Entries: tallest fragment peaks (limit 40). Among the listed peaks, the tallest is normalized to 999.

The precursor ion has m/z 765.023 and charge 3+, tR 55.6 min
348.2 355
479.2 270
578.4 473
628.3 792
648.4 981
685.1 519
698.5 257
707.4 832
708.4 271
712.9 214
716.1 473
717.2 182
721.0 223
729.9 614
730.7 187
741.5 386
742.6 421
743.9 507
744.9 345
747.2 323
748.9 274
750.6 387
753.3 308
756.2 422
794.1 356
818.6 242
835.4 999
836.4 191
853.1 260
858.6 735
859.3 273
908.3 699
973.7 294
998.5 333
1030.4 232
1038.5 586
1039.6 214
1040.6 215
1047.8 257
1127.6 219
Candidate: AKQDM[+15.9949]AC[+47.9847]LLKEYQEVMNSK
Confidence: 0.80
Close rivals: another sequence or form, probability 0.20
Precursor neutral mass: 2292.047 Da
Identified fragments: y(3) at 348.2; y(4) at 479.2; y(5) at 578.4; y(10)(2+) at 628.3; b(11)(2+) at 648.4; y(11)(2+) at 685.1; y(6) at 707.4; y(6) iso1 at 708.4; b(12)-18(2+) at 721.0; b(12)(2+) at 729.9; y(12)(2+) at 741.5; b(13)(2+) at 794.1; y(7) at 835.4; y(7) iso1 at 836.4; b(14)(2+) at 858.6; b(15)(2+) at 908.3; b(16)(2+) at 973.7; y(8) at 998.5; b(17)(2+) at 1030.4; b(9) at 1038.5; b(9) iso1 at 1039.6; y(17)(2+) at 1047.8; y(9) at 1127.6

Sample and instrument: The material is from Canis lupus familiaris. Experimental condition: treatment: GST-galectin 8 pull-down; extract: apical biotinylation and two-step affinity purification. Enzyme used for proteolysis: trypsin. These are CID spectra acquired on LTQ Orbitrap Elite. Fragment m/z values are accurate only to about 0.5.